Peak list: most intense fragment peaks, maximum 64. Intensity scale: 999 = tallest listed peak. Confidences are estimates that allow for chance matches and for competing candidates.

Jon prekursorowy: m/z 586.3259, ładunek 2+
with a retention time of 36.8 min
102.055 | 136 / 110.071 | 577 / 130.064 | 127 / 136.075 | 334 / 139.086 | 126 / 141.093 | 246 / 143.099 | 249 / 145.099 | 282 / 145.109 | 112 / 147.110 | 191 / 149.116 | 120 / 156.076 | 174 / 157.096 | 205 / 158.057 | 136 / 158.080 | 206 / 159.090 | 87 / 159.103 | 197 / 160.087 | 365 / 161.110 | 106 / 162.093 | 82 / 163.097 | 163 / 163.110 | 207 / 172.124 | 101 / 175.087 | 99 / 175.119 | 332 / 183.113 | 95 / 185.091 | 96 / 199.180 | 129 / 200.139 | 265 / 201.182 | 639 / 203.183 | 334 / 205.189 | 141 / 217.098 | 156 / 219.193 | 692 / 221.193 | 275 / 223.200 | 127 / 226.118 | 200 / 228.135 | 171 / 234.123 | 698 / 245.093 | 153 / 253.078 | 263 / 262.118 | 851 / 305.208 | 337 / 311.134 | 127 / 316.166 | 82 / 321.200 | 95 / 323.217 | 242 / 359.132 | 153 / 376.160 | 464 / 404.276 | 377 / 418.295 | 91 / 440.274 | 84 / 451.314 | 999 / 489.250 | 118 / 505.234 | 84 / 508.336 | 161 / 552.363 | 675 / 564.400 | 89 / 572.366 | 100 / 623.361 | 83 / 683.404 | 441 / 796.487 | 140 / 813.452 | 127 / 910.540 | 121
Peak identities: y1 +K[+304.2054] (451.314) | y2 +T (552.363) | y3 +M (683.404) | y4 +L (796.487) | b2 +NF (262.118) | b3 +N (376.160) | b2-NH3 (245.093) | b3-NH3 (359.132) | a2 (234.123)
Proposed peptide: NFNLMTK[+304.2054] (0.98)
Elemental formula: C45[13C]7H86N13[15N]O14S
Cleavages seen: 5 of 6
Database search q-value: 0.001
Protein: protein-glutamine gamma-glutamyltransferase (C7M84_009443, A0A423T6S9)
Residues: 52-58
Residues the ladder does not order: N1-F2

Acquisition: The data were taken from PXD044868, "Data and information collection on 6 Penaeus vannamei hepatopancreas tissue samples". Organism: Penaeus vannamei. Sample details: material: hepatopancreas; treatment: white spot syndrome virus infection; time: 12 h post infection. Peptides were produced with trypsin as the protease. The instrument was Q Exactive HF.